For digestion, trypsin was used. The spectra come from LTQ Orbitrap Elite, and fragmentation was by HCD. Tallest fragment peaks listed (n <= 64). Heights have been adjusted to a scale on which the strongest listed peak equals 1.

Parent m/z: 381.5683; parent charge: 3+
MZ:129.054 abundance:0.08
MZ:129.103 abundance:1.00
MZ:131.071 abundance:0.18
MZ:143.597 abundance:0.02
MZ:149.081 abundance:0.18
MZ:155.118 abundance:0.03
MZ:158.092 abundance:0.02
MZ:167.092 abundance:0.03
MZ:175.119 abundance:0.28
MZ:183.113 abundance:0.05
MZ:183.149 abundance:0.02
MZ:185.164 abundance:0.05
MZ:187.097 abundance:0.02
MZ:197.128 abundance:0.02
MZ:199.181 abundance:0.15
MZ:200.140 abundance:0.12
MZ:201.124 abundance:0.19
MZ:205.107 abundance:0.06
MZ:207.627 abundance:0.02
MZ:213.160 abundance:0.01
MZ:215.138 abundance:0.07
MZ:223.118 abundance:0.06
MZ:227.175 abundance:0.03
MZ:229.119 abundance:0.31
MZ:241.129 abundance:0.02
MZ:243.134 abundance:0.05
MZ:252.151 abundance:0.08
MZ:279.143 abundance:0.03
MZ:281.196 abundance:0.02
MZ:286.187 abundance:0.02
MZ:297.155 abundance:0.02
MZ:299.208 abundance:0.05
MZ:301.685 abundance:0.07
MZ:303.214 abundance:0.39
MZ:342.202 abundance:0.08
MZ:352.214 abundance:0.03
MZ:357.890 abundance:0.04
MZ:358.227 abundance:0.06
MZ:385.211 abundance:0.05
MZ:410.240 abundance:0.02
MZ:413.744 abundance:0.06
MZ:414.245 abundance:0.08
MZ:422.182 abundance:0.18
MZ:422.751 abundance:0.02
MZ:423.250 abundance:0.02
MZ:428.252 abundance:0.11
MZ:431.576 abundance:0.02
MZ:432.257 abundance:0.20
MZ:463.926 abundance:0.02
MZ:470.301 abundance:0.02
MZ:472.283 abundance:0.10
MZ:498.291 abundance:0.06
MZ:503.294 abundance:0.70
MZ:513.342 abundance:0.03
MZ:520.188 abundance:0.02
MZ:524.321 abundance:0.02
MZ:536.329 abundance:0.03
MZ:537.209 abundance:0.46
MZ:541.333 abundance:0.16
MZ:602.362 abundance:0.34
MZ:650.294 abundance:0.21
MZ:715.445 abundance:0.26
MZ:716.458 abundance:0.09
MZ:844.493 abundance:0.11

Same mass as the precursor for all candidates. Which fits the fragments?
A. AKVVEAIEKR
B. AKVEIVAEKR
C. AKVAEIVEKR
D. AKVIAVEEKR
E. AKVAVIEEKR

AKVEIVAEKR, listed as B.

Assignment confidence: very strong, 99%
Annotation: 503.294 = y4 | 303.214 = y2 | 602.362 = y5 | 229.119 = internal-VE | 175.119 = y1 | 715.445 = y6 | 432.257 = y3 | 201.124 = internal-VE-CO | 541.333 = b5 | 200.140 = b2 | 428.252 = b4 | 844.493 = y7 | 472.283 = y8++ | 342.202 = internal-VEI | 252.151 = y4++ | 414.245 = y3-H2O | 301.685 = y5++ | 215.138 = internal-EI-CO | 413.744 = y7-H2O++ | 358.227 = y6++ | 243.134 = internal-EI | 183.113 = b2-NH3 | 299.208 = b3 | 185.164 = internal-IV-CO | 357.890 = y9+++ | 536.329 = y9++ | 513.342 = a5 | 470.301 = internal-KVEI | 281.196 = b3-H2O | 286.187 = y2-NH3 | 158.092 = y1-NH3 | 207.627 = y3-H2O++ | 143.597 = y2-NH3++ | 410.240 = b4-H2O | 422.751 = y7++ | 213.160 = internal-IV